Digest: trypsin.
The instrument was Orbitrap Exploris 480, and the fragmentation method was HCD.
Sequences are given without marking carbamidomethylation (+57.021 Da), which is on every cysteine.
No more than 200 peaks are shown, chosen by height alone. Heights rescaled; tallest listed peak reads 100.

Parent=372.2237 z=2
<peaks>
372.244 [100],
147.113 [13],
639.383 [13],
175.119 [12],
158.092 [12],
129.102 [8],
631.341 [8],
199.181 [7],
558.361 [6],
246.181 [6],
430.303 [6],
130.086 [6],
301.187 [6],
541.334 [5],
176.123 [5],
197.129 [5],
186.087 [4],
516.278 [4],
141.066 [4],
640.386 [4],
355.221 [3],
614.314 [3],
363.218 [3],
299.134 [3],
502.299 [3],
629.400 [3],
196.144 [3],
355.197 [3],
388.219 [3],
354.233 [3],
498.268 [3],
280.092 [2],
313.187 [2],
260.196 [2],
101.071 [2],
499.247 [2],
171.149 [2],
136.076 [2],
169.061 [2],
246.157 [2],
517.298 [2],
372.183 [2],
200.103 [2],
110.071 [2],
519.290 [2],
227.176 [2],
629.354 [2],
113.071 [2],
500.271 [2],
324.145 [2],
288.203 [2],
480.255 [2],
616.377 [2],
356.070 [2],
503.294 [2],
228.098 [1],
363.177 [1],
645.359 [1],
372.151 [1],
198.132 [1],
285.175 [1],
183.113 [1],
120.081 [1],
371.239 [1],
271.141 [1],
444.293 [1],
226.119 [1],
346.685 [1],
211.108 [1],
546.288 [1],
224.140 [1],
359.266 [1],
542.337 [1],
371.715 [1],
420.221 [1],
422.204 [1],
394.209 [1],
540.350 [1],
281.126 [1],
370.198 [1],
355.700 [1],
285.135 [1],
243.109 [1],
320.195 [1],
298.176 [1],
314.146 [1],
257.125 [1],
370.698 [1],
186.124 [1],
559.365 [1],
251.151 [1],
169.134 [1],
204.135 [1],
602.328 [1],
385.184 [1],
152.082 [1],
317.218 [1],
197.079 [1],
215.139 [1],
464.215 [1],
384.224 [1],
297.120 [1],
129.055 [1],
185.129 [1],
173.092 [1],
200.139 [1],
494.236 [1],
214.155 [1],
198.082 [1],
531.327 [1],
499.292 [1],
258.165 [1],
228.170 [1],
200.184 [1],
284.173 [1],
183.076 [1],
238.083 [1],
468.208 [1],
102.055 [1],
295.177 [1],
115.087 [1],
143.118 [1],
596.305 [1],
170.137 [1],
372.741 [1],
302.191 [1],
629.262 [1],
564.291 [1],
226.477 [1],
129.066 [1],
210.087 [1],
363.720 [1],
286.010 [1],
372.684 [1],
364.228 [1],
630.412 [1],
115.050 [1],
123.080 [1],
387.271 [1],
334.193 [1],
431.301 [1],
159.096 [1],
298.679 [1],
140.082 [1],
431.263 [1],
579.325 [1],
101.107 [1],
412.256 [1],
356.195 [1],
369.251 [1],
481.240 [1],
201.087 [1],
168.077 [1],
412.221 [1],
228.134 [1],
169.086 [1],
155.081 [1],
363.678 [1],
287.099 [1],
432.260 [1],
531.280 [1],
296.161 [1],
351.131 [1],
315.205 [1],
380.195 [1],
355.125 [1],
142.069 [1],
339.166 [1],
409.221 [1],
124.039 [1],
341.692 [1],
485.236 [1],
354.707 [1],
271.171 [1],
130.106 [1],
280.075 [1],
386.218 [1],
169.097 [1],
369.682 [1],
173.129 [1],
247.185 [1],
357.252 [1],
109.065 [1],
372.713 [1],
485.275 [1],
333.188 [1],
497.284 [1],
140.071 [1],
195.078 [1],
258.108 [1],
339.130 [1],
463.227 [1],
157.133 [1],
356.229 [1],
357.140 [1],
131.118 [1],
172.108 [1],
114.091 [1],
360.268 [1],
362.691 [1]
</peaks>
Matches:
1) NAQAIVK (0.99)
Modifications: none
Elemental formula: C32H58N10O10
Monoisotopic mass: 742.4337 Da
Explained intensity: 23%
Backbone bonds with an ion: 6 of 6
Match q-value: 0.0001
Measured neutral mass: 742.433 Da
Interpreted peaks: y1 (147.113) | a2 (158.092) | y1-H2O (129.102) | y5 (558.361) | y2 (246.181) | y4 (430.303) | y1-NH3 (130.086) | y5-NH3 (541.334) | b2 (186.087) | precursor-H2O²⁺ (363.218) | y6 (629.400) | b5 (498.268) | internal-QAI (313.187) | Q immonium (101.071) | b2-NH3 (169.061) | b5-H2O (480.255) | internal-AQA (271.141) | y3 (359.266) | y5-NH3 M+1 (542.337) | b3 (314.146) | y5 M+1 (559.365) | b4 (385.184) | internal-AQAI (384.224) | b3-NH3 (297.120) | y2-H2O (228.170) | precursor-H2O²⁺ M+1 (363.720) | a2 M+1 (159.096) | b6-H2O (579.325) | K immonium (101.107) | internal-QAIV (412.256) | b5-NH3 (481.240) | b2-H2O (168.077) | y6²⁺ (315.205) | y5-NH3²⁺ (271.171) | y1-H2O M+1 (130.106) | y2 M+1 (247.185) | y3 M+1 (360.268)